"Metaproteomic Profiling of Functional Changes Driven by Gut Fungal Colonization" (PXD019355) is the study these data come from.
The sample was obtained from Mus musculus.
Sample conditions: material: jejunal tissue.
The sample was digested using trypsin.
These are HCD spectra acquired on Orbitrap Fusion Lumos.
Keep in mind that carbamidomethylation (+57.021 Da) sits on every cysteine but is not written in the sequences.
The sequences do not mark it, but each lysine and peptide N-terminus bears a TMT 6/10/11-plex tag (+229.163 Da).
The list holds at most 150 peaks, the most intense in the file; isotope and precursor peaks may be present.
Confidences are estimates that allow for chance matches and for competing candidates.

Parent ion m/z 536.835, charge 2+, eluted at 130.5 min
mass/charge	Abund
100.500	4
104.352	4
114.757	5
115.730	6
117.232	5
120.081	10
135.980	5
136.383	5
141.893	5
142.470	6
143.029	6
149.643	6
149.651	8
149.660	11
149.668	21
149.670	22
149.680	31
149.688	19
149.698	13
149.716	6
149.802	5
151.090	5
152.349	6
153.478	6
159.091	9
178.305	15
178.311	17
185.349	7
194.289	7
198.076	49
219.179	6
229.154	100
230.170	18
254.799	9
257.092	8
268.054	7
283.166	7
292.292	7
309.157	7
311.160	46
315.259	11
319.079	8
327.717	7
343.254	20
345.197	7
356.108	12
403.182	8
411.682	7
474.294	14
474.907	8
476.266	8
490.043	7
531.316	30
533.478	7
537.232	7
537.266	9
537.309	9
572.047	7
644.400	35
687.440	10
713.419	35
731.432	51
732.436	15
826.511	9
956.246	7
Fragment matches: 229.154 y2 +PL | 343.254 b1 +I | 474.294 b2 +M | 531.316 b3 +G | 644.400 b4 +I | 731.432 b5 +S | 713.419 b5-H2O | 826.511 b6-H2O | 315.259 a1 | 230.170 whole tag | 732.436 b5+i
Interpretation: IMGISLPL
Estimated confidence: very high
PTMs: only the fixed ones; Molecular formula: C47[13C]4H90N9[15N]O12S; Intensity explained: 38%; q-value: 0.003; Species: Mus musculus